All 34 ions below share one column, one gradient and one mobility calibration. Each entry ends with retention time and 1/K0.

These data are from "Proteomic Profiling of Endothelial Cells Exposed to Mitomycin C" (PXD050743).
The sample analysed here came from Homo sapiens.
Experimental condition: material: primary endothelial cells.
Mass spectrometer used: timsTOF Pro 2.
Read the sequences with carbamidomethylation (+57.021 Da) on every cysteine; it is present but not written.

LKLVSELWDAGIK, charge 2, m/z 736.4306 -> 1/K0 1.034, RT 46.7 min
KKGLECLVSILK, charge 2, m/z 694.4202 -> 1/K0 1.015, RT 34.9 min
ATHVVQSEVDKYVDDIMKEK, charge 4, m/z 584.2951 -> 1/K0 0.832, RT 36.9 min
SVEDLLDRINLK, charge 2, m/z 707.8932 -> 1/K0 0.999, RT 48.4 min
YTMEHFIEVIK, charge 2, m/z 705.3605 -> 1/K0 1.026, RT 38.9 min
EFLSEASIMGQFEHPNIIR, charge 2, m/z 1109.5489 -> 1/K0 1.342, RT 54.0 min
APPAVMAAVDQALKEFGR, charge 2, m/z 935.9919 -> 1/K0 1.263, RT 60.6 min
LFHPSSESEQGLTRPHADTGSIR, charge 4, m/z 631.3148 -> 1/K0 0.942, RT 16.7 min
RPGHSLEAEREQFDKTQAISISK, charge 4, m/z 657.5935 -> 1/K0 0.893, RT 17.6 min
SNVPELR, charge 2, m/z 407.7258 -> 1/K0 0.755, RT 7.5 min
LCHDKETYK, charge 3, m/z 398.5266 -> 1/K0 0.717, RT 5.6 min
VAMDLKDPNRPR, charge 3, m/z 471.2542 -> 1/K0 0.786, RT 11.3 min
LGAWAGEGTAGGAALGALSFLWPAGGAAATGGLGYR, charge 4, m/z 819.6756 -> 1/K0 1.108, RT 63.2 min
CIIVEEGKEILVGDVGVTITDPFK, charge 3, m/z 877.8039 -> 1/K0 1.135, RT 57.9 min
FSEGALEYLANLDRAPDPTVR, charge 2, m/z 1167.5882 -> 1/K0 1.377, RT 52.4 min
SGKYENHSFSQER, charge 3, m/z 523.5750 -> 1/K0 0.840, RT 6.9 min
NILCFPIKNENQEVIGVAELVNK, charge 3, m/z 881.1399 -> 1/K0 1.137, RT 54.8 min
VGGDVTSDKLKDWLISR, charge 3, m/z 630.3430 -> 1/K0 0.880, RT 37.1 min
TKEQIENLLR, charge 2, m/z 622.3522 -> 1/K0 0.937, RT 22.0 min
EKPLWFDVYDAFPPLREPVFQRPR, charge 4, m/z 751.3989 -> 1/K0 0.952, RT 58.4 min
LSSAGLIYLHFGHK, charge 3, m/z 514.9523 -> 1/K0 0.810, RT 34.7 min
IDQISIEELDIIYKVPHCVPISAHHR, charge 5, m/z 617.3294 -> 1/K0 0.916, RT 50.6 min
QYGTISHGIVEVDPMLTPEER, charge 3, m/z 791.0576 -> 1/K0 1.030, RT 41.6 min
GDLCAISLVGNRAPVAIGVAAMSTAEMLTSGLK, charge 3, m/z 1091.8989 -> 1/K0 1.347, RT 63.5 min
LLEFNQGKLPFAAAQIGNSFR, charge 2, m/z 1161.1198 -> 1/K0 1.323, RT 53.7 min
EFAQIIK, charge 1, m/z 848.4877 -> 1/K0 1.110, RT 17.5 min
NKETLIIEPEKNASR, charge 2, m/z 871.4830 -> 1/K0 1.101, RT 13.9 min
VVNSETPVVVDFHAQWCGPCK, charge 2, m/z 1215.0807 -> 1/K0 1.342, RT 40.1 min
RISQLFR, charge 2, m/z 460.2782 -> 1/K0 0.823, RT 15.7 min
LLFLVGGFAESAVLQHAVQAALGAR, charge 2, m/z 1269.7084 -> 1/K0 1.527, RT 63.4 min
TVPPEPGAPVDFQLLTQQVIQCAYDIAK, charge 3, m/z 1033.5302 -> 1/K0 1.209, RT 63.9 min
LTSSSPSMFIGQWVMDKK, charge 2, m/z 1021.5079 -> 1/K0 1.331, RT 49.9 min
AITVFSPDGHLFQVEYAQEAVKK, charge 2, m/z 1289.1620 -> 1/K0 1.351, RT 46.2 min
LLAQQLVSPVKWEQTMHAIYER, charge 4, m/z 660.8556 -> 1/K0 0.912, RT 54.3 min